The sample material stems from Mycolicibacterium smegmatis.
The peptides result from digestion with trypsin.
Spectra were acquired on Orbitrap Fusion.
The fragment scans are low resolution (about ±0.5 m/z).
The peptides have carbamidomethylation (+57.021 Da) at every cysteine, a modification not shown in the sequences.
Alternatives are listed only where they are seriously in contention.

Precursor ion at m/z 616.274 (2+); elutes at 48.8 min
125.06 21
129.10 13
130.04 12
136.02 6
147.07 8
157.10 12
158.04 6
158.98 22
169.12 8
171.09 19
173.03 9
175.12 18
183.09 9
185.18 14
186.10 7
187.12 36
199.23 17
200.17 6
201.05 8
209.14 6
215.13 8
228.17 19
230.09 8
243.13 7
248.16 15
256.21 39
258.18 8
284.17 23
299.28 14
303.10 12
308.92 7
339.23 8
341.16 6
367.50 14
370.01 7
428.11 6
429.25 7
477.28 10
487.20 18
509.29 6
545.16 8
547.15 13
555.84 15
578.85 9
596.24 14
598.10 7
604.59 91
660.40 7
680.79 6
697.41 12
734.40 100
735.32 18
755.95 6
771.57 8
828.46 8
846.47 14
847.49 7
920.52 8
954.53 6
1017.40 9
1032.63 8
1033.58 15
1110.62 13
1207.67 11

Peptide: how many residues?
10 residues.

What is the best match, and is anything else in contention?
DVPWPCNDTK, very strong

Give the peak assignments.
734.40: y(6)
187.12: a(2)
284.17: a(3)
158.98: Imm-W
735.32: y(6) isotope
248.16: y(2)
129.10: y(1)-18
477.28: y(4)
1017.40: y(8)
147.07: y(1)
230.09: y(2)-18
920.52: y(7)
215.13: b(2)
509.29: y(8)^2+

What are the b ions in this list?
b2.

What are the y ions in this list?
y1, y2, y4, y6, y7 and y8.

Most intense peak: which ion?
m/z 734.40: y(6), the last 6 residues (PCNDTK), charge 1+.

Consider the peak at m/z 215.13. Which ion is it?
The peak at m/z 215.13 is assigned to b(2), which represents the first 2 residues (DV), charge 1+.